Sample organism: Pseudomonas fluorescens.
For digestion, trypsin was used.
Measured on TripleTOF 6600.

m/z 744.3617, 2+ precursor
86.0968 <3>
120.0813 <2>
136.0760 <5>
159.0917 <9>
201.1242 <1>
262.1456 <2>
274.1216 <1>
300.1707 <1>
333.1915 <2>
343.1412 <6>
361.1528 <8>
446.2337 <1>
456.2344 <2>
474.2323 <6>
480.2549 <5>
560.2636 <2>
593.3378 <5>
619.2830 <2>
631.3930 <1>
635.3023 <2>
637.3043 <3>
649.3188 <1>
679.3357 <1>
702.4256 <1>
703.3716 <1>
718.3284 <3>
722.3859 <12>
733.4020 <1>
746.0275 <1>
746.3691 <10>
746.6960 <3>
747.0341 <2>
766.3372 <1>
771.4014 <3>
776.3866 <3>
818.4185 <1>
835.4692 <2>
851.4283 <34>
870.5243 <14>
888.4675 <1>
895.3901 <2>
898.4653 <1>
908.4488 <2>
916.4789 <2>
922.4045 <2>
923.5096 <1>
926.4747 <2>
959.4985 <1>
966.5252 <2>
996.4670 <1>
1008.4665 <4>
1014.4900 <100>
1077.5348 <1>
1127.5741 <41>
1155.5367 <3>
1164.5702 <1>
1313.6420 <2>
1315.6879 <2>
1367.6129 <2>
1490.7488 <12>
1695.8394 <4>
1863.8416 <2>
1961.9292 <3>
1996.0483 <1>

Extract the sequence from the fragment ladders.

The precursor has m/z 744.3617 and charge 2+, which gives a neutral mass of 1486.709 Da.

Series: y; read from: C-terminus; start: water plus a proton (19.018):
y? 333.1915: +314.1737 = a gap that could be K + W
y? 480.2549: +147.0634 = F
y? 593.3378: +113.0829 = L/I
y? 722.3859: +129.0481 = E
y? 851.4283: +129.0424 = E
y? 1014.4900: +163.0617 = Y
y? 1127.5741: +113.0841 = L/I
y? 1313.6420: +186.0679 = W
Intact peptide (MH+) less the final y ion: 174.07 = possibly S + S

We read the b series from the N-terminus, starting from a proton (1.007):
b? 361.1528: +360.1455 = an unread stretch
b? 474.2323: +113.0795 = L/I
b? 637.3043: +163.0720 = Y
b? 766.3372: +129.0329 = E
b? 895.3901: +129.0529 = E
b? 1008.4665: +113.0764 = L/I
b? 1155.5367: +147.0702 = F
Last b ion to whole peptide (MH+, less water): 314.17 = a gap that could be K + W

Reading, N- to C-terminus: <gap 174.07>WLYEELF<gap 314.1737> (unresolved stretches are given as masses). Mass does not tell L from I, so L stands for either.

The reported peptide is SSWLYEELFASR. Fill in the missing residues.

The gap of 174.07 is SS, calculated 174.064.
The gap of 314.1737 is ASR, calculated 314.170.
Total: 1486.709 Da calculated, 1486.709 Da from the precursor.

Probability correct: 0.99
Matched peaks: 1014.4900 is y8; 1127.5741 is y9; 851.4283 is y7; 722.3859 is y6; 159.0917 is immonium W; 361.1528 is b3; 343.1412 is b3-H2O; 474.2323 is b4; 480.2549 is y4; 593.3378 is y5; 136.0760 is immonium Y; 1008.4665 is b8; 637.3043 is b5; 86.0968 is immonium L/I; 1155.5367 is b9; 120.0813 is immonium F; 333.1915 is y3; 1313.6420 is y10; 895.3901 is b7; 619.2830 is b5-H2O; 766.3372 is b6; 300.1707 is internal WL; 996.4670 is y8-H2O